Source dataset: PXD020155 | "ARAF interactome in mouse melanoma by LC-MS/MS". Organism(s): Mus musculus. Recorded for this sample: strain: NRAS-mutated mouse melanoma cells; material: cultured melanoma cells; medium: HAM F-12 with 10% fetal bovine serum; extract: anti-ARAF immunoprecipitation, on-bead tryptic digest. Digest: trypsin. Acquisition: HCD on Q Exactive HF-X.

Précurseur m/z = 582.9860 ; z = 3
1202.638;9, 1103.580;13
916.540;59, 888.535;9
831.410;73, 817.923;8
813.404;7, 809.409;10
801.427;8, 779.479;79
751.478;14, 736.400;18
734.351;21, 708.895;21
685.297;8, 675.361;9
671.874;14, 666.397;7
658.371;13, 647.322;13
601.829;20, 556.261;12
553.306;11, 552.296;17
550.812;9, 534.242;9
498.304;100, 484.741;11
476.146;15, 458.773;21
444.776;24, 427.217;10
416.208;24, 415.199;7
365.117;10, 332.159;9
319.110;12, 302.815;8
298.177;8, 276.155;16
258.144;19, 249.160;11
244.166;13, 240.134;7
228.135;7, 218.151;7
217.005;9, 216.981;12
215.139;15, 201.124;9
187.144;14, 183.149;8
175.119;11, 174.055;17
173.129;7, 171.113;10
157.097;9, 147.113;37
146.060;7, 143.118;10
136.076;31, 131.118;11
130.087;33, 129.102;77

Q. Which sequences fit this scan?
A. PLARDLLHPSLEEEK
Assignment confidence: 0.99
Other possibilities: none

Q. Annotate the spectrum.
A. 129.10 (y(1)-H2O), 130.09 (y(1)-NH3), 147.11 (y(1)), 173.13 (internal SL-CO), 183.15 (a(2)), 201.12 (internal SL), 258.14 (y(2)-H2O), 276.16 (y(2)), 298.18 (internal PSL), 416.21 (y(7) 2+), 427.22 (internal PSLE), 458.77 (b(8) 2+), 484.74 (y(8) 2+), 498.30 (internal RDLL), 534.24 (y(4)), 550.81 (b(10) 2+), 553.31 (b(5)), 556.26 (internal PSLEE), 647.32 (y(5)), 666.40 (b(6)), 671.87 (b(12) 2+), 734.35 (y(6)), 736.40 (b(13) 2+), 751.48 (a(7)), 779.48 (b(7)), 813.40 (y(7)-H2O), 831.41 (y(7)), 888.54 (a(8)), 916.54 (b(8))